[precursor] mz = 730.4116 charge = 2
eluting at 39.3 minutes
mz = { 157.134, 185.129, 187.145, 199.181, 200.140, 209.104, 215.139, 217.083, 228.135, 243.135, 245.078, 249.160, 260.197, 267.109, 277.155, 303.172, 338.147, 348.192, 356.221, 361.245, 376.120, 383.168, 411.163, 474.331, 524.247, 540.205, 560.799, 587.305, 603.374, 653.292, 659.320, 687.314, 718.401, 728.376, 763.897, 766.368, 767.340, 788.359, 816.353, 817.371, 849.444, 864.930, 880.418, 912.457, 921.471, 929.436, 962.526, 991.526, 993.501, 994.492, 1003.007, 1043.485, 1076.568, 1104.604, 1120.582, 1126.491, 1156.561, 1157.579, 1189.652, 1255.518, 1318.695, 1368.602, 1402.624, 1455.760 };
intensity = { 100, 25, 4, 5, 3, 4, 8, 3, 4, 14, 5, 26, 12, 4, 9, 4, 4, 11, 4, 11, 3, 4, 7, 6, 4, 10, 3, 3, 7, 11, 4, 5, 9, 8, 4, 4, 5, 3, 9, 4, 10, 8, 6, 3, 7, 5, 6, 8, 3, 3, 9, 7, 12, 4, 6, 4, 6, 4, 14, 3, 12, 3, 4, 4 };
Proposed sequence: LELINNELNFLK
Confidence in the match: high, 90%
Close rivals: none found
Mods: none
Chemical formula: C67H110N16O20
Calculated monoisotopic mass: 1458.8082 Da
Precursor error: +0.3 ppm
Matched intensity: 10%
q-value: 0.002
Order not shown by the fragments: L1-E2, N5-F10, L11-K12
Explained peaks: 243.135 is b(2); 260.197 is y(2); 991.526 is y(8); 215.139 is a(2); 356.221 is b(3); 1104.604 is y(9)
Likely also present: AIYLSDAHEINLMDELTLK/3 at m/z 730.38, with 185.129 is b(2); 348.192 is b(3); 361.245 is y(3); 474.331 is y(4); 603.374 is y(5); 718.401 is y(6); 849.444 is y(7); 962.526 is y(8); 1076.568 is y(9); 1189.652 is y(10); 1318.695 is y(11); 1455.760 is y(12)

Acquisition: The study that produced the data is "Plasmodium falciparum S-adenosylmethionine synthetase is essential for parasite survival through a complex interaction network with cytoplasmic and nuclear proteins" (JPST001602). Sample details: organism: Plasmodium falciparum; strain: NF54; extract: streptavidin pull-down of biotinylated proteins; method: nanoLC-MS/MS Orbitrap Exploris 480 DDA positive mode. The peptides come from proteins digested with trypsin. The fragmentation method was HCD.